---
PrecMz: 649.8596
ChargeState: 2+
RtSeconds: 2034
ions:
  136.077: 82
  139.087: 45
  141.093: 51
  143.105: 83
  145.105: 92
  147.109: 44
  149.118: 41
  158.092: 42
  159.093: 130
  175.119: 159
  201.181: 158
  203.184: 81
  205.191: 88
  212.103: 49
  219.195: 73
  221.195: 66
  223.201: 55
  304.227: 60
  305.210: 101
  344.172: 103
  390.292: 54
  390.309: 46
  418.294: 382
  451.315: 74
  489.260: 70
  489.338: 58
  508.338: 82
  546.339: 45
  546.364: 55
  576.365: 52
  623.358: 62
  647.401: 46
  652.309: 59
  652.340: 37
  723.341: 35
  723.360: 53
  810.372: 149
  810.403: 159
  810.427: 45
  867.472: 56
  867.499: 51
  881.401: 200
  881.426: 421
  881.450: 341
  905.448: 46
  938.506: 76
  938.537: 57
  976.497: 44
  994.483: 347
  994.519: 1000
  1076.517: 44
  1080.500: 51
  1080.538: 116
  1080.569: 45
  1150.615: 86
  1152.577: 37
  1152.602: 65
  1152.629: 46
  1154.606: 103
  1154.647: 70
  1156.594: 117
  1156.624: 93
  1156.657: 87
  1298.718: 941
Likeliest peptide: (+304.21)-LASAYGAWR
P(correct): 0.99
Precursor error: -3.0 ppm | Explained intensity: 38% | Backbone bonds with an ion: 8 of 8 | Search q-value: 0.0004 | Organism: Felis catus | Neutral mass: 1297.705 Da
Fragment assignments: 175.119 y1, 489.260 y4, 652.309 y5, 723.360 y6, 810.403 y7, 881.426 y8, 418.294 b1, 489.338 b2, 576.365 b3, 647.401 b4, 867.499 b6, 938.537 b7, 158.092 y1-17, 344.172 y2-17, 390.309 a1, 1298.718 precursor, 136.077 Imm-Y, 159.093 Imm-W

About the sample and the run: The sample is from Felis catus. Recorded for this sample: time: 7 days post-infection. Protein cleavage by trypsin. Instrument | TripleTOF 5600.